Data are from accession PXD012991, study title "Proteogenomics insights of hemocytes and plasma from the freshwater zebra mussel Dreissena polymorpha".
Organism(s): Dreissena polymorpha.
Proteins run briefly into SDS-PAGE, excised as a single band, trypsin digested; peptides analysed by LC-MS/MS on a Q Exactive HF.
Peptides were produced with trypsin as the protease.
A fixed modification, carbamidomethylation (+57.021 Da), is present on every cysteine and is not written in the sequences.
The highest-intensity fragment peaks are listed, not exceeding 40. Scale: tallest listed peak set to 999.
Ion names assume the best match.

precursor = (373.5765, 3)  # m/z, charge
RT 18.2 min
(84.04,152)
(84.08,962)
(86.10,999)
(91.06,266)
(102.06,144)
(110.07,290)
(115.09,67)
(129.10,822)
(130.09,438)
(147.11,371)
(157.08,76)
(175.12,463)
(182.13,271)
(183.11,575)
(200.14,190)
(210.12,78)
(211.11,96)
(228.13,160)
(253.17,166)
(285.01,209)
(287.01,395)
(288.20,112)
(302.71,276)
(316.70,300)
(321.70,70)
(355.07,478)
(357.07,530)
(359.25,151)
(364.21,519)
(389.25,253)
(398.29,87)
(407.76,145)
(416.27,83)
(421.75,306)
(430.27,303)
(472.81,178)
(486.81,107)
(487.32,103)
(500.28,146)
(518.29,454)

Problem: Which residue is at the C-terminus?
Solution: Lysine, symbol K.

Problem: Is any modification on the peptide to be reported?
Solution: The answer is no.

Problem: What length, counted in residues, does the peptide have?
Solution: A total of 9 residues.

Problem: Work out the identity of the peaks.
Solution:
immonium K-NH3: 84.08
immonium L/I: 86.10
immonium H: 110.07
y1-H2O: 129.10
y1-NH3: 130.09
y1: 147.11
b2-NH3: 253.17
b5 2+: 316.70
b3: 398.29
b7-NH3 2+: 421.75
b7 2+: 430.27
b8 2+: 486.81
y4: 487.32

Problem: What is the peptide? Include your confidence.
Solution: LRKPHLNIK
Reliability: 0.99

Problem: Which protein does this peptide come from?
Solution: Transglutaminase-like domain-containing protein (DPMN_092278, A0A9D4L232), residues 672 to 680 (not unique: other genes encoding it, 1).

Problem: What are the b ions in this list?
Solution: b3, b5, b7 and b8.